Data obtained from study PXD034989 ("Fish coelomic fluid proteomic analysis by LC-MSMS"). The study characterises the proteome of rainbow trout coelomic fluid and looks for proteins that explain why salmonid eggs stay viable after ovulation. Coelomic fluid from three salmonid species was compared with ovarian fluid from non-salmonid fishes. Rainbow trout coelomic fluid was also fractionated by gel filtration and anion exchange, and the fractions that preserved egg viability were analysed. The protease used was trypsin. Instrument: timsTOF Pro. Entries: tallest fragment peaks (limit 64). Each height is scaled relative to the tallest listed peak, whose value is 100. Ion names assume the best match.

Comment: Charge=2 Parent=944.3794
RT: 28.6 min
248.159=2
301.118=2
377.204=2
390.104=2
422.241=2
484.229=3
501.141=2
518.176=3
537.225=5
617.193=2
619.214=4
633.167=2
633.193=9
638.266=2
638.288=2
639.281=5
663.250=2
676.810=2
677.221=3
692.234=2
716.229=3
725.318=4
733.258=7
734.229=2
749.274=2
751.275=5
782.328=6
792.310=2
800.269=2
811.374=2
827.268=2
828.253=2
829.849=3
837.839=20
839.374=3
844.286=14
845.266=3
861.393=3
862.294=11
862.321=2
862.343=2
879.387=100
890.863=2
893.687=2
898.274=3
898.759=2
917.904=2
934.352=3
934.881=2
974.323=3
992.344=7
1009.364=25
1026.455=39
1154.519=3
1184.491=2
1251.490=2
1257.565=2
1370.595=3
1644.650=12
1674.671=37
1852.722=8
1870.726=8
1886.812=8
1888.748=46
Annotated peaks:
y2: 248.159
y3: 377.204
y4: 537.225
y5: 638.288
y6: 725.318
y7: 782.328
y8: 879.387
y9: 1026.455
y10: 1154.519
y12: 1370.595
y15: 1644.650
b3: 301.118
b5: 518.176
b6: 633.193
b7: 734.229
b8: 862.294
b9: 1009.364
y8-H2O: 861.393
b5-NH3: 501.141
b7-H2O: 716.229
b8-H2O: 844.286
b8-NH3: 845.266
b9-NH3: 992.344
internal GGC(cam)D: 390.104
What it could be: {"DQGGC(cam)DTQFPGSTC(cam)ETK": "firm"}
Theoretical neutral mass: 1886.7411 Da; Bonds covered: 13 of 16; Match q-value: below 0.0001; Order not shown by the fragments: D1-Q2, G4-C5, T16-K17